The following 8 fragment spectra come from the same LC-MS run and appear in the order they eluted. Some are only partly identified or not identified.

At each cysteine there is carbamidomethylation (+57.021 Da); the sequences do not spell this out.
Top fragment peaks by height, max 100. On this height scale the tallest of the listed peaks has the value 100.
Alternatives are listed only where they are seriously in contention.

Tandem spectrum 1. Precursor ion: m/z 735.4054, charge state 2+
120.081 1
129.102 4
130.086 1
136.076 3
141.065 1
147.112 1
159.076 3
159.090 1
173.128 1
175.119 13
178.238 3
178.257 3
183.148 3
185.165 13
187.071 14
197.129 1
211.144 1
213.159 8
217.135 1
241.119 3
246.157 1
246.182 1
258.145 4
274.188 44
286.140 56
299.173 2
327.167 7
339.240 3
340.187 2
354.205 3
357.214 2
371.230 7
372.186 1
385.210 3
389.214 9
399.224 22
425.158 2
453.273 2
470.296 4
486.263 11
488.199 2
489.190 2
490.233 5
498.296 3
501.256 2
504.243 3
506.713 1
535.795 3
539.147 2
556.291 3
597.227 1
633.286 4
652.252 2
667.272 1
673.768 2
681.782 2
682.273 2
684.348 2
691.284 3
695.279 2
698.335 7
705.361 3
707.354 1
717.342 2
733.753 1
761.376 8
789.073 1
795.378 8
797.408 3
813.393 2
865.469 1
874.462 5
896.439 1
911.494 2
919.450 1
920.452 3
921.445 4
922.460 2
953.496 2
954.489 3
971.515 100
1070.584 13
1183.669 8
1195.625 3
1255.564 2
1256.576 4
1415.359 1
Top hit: GEVLVPLKEDDVR at M+1 [firm]
Interpreted peaks: 159.076 (a(2)) | 175.119 (y(1)) | 183.148 (internal PL-CO) | 185.165 (internal VL-CO) | 187.071 (b(2)) | 197.129 (internal VP) | 211.144 (internal PL) | 213.159 (internal VL) | 258.145 (a(3)) | 274.188 (y(2)) | 286.140 (b(3)) | 339.240 (internal PLK) | 371.230 (a(4)) | 372.186 (y(3)-NH3) | 389.214 (y(3)) | 399.224 (b(4)) | 470.296 (a(5)) | 486.263 (y(8)^2) | 488.199 (internal KEDD) | 498.296 (b(5)) | 504.243 (y(4)) | 535.795 (y(9)^2) | 633.286 (y(5)) | 698.335 (internal PLKEDD) | 761.376 (y(6)) | 874.462 (y(7)) | 954.489 (y(8)-NH3) | 971.515 (y(8)) | 1070.584 (y(9)) | 1183.669 (y(10)) | 1195.625 (b(11))

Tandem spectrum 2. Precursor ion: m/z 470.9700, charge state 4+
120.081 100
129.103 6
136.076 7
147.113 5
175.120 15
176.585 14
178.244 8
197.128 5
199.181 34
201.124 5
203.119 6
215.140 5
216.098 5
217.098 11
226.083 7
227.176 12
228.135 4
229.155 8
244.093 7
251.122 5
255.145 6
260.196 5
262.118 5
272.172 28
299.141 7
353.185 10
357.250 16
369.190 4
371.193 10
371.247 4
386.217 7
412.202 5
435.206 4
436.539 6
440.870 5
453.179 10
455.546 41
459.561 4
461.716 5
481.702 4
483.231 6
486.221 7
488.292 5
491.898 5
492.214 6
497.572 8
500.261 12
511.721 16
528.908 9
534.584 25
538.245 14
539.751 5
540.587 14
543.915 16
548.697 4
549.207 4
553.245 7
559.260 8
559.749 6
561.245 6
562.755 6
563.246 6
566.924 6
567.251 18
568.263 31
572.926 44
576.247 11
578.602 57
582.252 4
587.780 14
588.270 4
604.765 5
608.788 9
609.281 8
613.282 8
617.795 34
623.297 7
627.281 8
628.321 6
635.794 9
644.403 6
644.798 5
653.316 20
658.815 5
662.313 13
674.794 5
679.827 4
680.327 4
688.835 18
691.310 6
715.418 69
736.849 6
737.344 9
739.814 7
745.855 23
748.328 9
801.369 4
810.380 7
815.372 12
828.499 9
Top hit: FNENAAVIINEQNNPR with a calcium ion in place of two protons (+37.947 Da) (unlocalised) [good]
Interpreted peaks: 120.081 (immonium F) | 175.120 (y(1)) | 255.145 (y(2)-NH3) | 262.118 (b(2)) | 272.172 (y(2)) | 369.190 (y(3)-NH3) | 386.217 (y(3)) | 483.231 (y(4)-NH3) | 500.261 (y(4)) | 511.721 (y(8)^2) | 559.260 (y(9)-H2O^2) | 559.749 (y(9)-NH3^2) | 568.263 (y(9)^2) | 576.247 (b(5)) | 608.788 (y(10)-H2O^2) | 609.281 (y(10)-NH3^2) | 617.795 (y(10)^2) | 628.321 (y(5)) | 644.798 (y(11)-NH3^2) | 653.316 (y(11)^2) | 679.827 (y(12)-H2O^2) | 680.327 (y(12)-NH3^2) | 688.835 (y(12)^2) | 736.849 (y(13)-H2O^2) | 737.344 (y(13)-NH3^2) | 745.855 (y(13)^2) | 801.369 (y(14)-H2O^2) | 810.380 (y(14)^2)

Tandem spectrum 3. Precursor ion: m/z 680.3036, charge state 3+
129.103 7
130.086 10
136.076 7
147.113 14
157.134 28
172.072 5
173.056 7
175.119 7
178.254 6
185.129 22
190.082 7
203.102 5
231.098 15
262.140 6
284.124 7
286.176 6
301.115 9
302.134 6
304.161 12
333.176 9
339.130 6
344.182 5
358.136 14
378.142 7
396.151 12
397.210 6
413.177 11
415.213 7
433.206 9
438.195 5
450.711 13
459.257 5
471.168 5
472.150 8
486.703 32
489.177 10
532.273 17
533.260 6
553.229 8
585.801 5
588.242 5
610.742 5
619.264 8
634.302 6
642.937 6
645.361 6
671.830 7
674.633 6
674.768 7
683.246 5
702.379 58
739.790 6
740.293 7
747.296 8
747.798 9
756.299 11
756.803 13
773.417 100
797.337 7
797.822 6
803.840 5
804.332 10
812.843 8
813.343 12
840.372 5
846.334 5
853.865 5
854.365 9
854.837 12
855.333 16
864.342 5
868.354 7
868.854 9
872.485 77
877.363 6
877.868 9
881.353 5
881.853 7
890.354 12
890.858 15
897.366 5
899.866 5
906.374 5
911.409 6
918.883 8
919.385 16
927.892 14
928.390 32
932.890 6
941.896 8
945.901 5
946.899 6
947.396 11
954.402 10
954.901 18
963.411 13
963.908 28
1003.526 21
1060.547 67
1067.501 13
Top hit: IATEIYGADGVNYTAEADK + a calcium ion in place of two protons (+37.947 Da) (site open) [good]
Interpreted peaks: 129.103 (y(1)-H2O) | 130.086 (y(1)-NH3) | 136.076 (immonium Y) | 147.113 (y(1)) | 157.134 (a(2)) | 185.129 (b(2)) | 262.140 (y(2)) | 284.124 (internal ATE-H2O) | 286.176 (b(3)) | 302.134 (internal ATE) | 333.176 (y(3)) | 344.182 (internal TEI) | 397.210 (b(4)-H2O) | 415.213 (b(4)) | 533.260 (y(5)) | 610.742 (y(11)^2) | 634.302 (y(6)) | 674.633 (prec-NH3^3) | 674.768 (y(13)^2) | 747.296 (y(14)-H2O^2) | 747.798 (y(14)-NH3^2) | 756.299 (y(14)^2) | 756.803 (y(14)^2+i) | 803.840 (y(15)-H2O^2) | 804.332 (y(15)-NH3^2) | 812.843 (y(15)^2) | 813.343 (y(15)^2+i) | 868.354 (y(16)-H2O^2) | 868.854 (y(16)-NH3^2) | 877.363 (y(16)^2) | 877.868 (y(16)^2+i) | 911.409 (y(8)) | 918.883 (y(17)-H2O^2) | 919.385 (y(17)-NH3^2) | 927.892 (y(17)^2) | 954.901 (y(18)-NH3^2) | 963.411 (y(18)^2) | 963.908 (y(18)^2+i) | 1067.501 (y(10))

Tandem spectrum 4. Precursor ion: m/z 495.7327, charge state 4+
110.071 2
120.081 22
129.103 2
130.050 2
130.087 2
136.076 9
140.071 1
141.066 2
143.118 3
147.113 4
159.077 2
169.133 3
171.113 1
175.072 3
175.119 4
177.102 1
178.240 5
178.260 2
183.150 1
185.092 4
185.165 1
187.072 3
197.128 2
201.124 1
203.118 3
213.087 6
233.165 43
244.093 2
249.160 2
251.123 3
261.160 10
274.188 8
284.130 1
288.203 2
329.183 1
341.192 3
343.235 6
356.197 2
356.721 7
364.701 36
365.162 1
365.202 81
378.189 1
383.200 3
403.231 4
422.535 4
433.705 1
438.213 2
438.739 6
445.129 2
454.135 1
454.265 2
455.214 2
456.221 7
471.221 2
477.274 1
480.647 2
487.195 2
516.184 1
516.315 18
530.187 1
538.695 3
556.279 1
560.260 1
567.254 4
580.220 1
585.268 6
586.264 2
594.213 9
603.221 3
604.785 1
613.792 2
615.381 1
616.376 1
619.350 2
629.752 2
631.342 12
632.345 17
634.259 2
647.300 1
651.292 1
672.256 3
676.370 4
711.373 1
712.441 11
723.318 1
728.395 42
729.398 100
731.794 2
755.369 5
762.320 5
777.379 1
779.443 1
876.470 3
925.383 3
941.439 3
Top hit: DSFHFQYLGEGIEN[Deamidated]GHK at M+1 [speculative]
Interpreted peaks: 110.071 (immonium H) | 120.081 (immonium F) | 129.103 (y(1)-H2O) | 130.087 (y(1)-NH3) | 136.076 (immonium Y) | 147.113 (y(1)) | 175.072 (a(2)) | 284.130 (y(5)-H2O^2) | 341.192 (y(3)) | 378.189 (y(7)^2) | 433.705 (y(8)-H2O^2) | 438.213 (y(4)-H2O) | 456.221 (y(4)) | 471.221 (y(9)^2) | 487.195 (b(4)) | 567.254 (y(5)-H2O) | 585.268 (y(5)) | 634.259 (b(5)) | 755.369 (y(7)) | 762.320 (b(6)) | 925.383 (b(7)) | 941.439 (y(9))

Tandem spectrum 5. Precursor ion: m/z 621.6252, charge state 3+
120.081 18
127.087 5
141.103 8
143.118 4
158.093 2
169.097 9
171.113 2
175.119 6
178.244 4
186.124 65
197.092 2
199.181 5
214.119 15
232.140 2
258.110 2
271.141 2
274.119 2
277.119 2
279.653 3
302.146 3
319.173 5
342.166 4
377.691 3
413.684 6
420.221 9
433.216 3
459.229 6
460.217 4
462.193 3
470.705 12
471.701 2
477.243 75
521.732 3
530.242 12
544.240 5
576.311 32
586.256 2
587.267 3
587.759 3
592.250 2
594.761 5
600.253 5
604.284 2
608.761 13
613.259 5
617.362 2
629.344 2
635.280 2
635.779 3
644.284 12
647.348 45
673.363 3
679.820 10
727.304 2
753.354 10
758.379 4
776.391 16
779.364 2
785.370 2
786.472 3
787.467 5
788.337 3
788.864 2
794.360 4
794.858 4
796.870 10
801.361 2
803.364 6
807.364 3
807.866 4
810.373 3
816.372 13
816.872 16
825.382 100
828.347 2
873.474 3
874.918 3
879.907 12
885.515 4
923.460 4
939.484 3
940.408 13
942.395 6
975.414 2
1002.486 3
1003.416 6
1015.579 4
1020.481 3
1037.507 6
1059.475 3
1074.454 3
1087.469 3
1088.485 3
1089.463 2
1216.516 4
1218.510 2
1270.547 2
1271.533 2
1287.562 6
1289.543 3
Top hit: NVGSFAIDNFEAVGTSGR plus a sodium ion in place of a proton (+21.982 Da), site not determined [good]
Interpreted peaks: 120.081 (immonium F) | 143.118 (internal AV-CO) | 158.093 (y(1)-NH3) | 171.113 (internal AV) | 175.119 (y(1)) | 186.124 (a(2)) | 197.092 (b(2)-NH3) | 214.119 (b(2)) | 232.140 (y(2)) | 271.141 (b(3)) | 277.119 (internal FE) | 279.653 (y(6)-H2O^2) | 302.146 (y(3)-NH3) | 319.173 (y(3)) | 420.221 (y(4)) | 459.229 (y(5)-H2O) | 460.217 (y(5)-NH3) | 477.243 (y(5)) | 576.311 (y(6)) | 587.759 (y(11)^2) | 629.344 (y(7)-H2O) | 647.348 (y(7)) | 679.820 (y(13)^2) | 753.354 (y(14)^2) | 758.379 (y(8)-H2O) | 776.391 (y(8)) | 796.870 (y(15)^2) | 816.372 (y(16)-H2O^2) | 816.872 (y(16)-NH3^2) | 825.382 (y(16)^2) | 874.918 (y(17)^2) | 923.460 (y(9)) | 940.408 (b(9)) | 1020.481 (y(10)-NH3) | 1037.507 (y(10)) | 1216.516 (b(11)) | 1270.547 (b(12)-NH3) | 1287.562 (b(12))

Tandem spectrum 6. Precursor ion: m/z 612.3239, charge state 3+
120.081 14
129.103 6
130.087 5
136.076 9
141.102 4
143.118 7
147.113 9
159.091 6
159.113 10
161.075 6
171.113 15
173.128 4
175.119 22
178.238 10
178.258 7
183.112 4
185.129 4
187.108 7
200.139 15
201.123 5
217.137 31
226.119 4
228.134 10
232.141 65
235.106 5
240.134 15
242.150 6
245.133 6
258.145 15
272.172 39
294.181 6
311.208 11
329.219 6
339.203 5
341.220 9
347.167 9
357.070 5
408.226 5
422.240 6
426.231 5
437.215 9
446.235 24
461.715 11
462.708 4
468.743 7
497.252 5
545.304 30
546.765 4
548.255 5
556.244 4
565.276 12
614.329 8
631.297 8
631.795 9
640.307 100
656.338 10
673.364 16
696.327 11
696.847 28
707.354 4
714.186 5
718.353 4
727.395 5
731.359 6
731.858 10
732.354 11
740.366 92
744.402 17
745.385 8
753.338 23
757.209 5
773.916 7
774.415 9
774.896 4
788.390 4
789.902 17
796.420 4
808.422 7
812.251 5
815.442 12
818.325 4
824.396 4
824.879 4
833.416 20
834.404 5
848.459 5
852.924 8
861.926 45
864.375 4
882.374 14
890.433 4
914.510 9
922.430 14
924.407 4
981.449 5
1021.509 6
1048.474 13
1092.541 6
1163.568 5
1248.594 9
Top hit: LGSVSIPMDVAAQVVNGR with a sodium ion in place of a proton (+21.982 Da); the site is not settled [tentative]
Interpreted peaks: 143.118 (a(2)) | 171.113 (b(2)) | 175.119 (y(1)) | 232.141 (y(2)) | 240.134 (b(3)-H2O) | 258.145 (b(3)) | 339.203 (b(4)-H2O) | 426.231 (b(5)-H2O) | 631.297 (y(12)-NH3^2) | 631.795 (y(12)-NH3^2+i) | 731.359 (y(14)-NH3^2) | 731.858 (y(14)-NH3^2+i) | 732.354 (y(14)-NH3^2+2i) | 852.924 (y(17)-NH3^2) | 922.430 (b(9)) | 1021.509 (b(10)) | 1092.541 (b(11)) | 1163.568 (b(12))

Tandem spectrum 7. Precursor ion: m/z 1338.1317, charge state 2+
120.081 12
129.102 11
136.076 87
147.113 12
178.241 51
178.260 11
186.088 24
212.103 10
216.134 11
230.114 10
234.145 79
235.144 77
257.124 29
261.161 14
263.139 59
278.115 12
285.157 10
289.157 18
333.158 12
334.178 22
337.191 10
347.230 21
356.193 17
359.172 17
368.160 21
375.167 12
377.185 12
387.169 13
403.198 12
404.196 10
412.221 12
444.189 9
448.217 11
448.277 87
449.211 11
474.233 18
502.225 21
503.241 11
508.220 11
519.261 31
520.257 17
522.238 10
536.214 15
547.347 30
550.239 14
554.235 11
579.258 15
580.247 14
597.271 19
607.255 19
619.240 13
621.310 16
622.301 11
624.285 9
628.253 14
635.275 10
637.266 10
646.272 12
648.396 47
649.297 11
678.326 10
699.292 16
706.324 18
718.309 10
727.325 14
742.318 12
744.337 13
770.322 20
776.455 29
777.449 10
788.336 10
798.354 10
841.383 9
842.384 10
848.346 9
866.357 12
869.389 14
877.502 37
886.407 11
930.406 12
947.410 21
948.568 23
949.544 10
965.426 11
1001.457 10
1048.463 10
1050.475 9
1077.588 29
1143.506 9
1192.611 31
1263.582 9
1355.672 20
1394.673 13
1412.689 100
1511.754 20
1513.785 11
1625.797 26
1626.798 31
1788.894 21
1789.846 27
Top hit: YVANAFGYYN[Deamidated]VGYDEATQTVTISK [good]
Interpreted peaks: 120.081 (immonium F) | 129.102 (y(1)-H2O) | 136.076 (immonium Y) | 147.113 (y(1)) | 186.088 (internal AN) | 212.103 (internal TQ-H2O) | 216.134 (y(2)-H2O) | 230.114 (internal TQ) | 234.145 (y(2)) | 235.144 (a(2)) | 257.124 (internal ANA) | 263.139 (b(2)) | 285.157 (internal VAN) | 333.158 (internal NAF) | 334.178 (b(3)) | 347.230 (y(3)) | 356.193 (internal VANA) | 368.160 (internal FGY) | 404.196 (internal ANAF) | 448.217 (b(4)) | 448.277 (y(4)) | 502.225 (b(5)-NH3) | 519.261 (b(5)) | 547.347 (y(5)) | 648.396 (y(6)) | 649.297 (b(6)-NH3) | 706.324 (b(7)-NH3) | 776.455 (y(7)) | 869.389 (b(8)-NH3) | 877.502 (y(8)) | 886.407 (b(8)) | 1077.588 (y(10)) | 1192.611 (y(11)) | 1263.582 (b(11)) | 1355.672 (y(12)) | 1394.673 (y(13)-H2O) | 1412.689 (y(13)) | 1511.754 (y(14)) | 1626.798 (y(15)) | 1789.846 (y(16))

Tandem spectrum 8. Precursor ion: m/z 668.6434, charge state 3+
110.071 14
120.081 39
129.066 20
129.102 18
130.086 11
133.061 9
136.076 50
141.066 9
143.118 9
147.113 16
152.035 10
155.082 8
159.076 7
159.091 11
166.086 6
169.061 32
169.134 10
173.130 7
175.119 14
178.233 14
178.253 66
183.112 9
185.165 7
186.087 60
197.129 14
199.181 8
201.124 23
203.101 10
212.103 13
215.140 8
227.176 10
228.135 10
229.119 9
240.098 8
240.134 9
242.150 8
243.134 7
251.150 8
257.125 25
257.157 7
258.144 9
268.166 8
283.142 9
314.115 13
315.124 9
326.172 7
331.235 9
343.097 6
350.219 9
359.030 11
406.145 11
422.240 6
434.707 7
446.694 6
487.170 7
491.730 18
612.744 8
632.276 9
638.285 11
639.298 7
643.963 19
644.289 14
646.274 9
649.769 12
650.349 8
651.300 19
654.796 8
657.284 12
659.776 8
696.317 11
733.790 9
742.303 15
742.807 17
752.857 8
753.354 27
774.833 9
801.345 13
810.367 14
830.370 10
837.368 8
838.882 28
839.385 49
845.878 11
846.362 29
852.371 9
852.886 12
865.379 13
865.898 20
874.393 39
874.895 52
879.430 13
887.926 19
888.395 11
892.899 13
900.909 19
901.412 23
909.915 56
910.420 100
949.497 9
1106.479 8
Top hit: GQAAGDLMITESAAEVFQK plus a potassium ion in place of a proton (+37.956 Da), site not determined [good]
Interpreted peaks: 120.081 (immonium F) | 129.102 (y(1)-H2O) | 130.086 (y(1)-NH3) | 147.113 (y(1)) | 169.061 (b(2)-NH3) | 186.087 (b(2)) | 240.098 (b(3)-NH3) | 257.125 (b(3)) | 258.144 (y(2)-NH3) | 422.240 (y(3)) | 696.317 (y(12)^2) | 742.303 (y(6)-NH3) | 752.857 (y(13)^2) | 810.367 (y(14)^2) | 830.370 (y(7)) | 838.882 (y(15)^2) | 839.385 (y(15)^2+i) | 865.898 (y(16)-NH3^2) | 874.393 (y(16)^2) | 874.895 (y(16)^2+i) | 900.909 (y(17)-H2O^2) | 901.412 (y(17)-NH3^2) | 909.915 (y(17)^2) | 910.420 (y(17)^2+i)

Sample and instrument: This one is from Moorella thermoacetica ATCC 39073. Sample conditions: strain: ATCC 39073. The protein sample was treated with trypsin for digestion. Measured on Orbitrap Fusion Lumos (HCD).